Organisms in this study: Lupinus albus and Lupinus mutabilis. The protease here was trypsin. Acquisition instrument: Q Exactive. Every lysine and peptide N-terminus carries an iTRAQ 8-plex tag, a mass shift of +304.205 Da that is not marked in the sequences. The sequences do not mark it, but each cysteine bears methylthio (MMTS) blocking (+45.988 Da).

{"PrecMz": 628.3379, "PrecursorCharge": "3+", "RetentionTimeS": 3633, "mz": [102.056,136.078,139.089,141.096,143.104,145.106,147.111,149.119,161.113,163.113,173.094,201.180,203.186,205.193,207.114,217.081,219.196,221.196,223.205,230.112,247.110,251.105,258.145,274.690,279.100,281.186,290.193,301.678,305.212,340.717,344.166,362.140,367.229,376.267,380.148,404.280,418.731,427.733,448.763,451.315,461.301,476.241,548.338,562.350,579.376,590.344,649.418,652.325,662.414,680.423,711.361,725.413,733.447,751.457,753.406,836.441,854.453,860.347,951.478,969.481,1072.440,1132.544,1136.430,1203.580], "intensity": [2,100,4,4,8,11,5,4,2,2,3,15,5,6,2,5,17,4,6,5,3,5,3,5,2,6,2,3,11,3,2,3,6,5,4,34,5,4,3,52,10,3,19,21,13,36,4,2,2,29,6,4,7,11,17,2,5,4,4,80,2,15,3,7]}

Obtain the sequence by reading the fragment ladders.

A precursor at m/z 628.3379 with charge 3+ means a neutral mass of 1881.992 Da.

Stepping through the y ions from the C-terminus, beginning from water plus a proton (19.018):
y1 451.315: +432.297 = K(+304.21)
y2 579.376: +128.061 = Q
y3 680.423: +101.047 = T
y4 751.457: +71.034 = A
From the final y ion to the whole peptide (MH+): 1131.54 = a stretch of undetermined residues

b ions in order from the N-terminus, measured from a proton (1.007):
b1 404.280: +403.273 = V with the terminal +304.21
b2 461.301: +57.021 = G
b3 590.344: +129.043 = E
b4 753.406: +163.062 = Y
b5 854.453: +101.047 = T
b6 969.481: +115.028 = D
b7 1132.544: +163.063 = Y
b8 1203.580: +71.036 = A
From the last b ion to the whole peptide (MH+, less water): 661.41 = a stretch of undetermined residues

VGEYTDYATQK is the matched peptide, and its calculated mass is 1881.993 Da.

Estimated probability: 99%
Marked peaks:
451.315: y1
579.376: y2
290.193: y2 2+
680.423: y3
340.717: y3 2+
751.457: y4
404.280: b1
461.301: b2
590.344: b3
753.406: b4
854.453: b5
969.481: b6
1132.544: b7
1203.580: b8
662.414: y3-H2O
733.447: y4-H2O
367.229: y4-H2O 2+
448.763: y5-H2O 2+
836.441: b5-H2O
951.478: b6-H2O
562.350: a3
725.413: a4
217.081: int TD
230.112: int TQ
102.056: E immonium
305.212: intact tag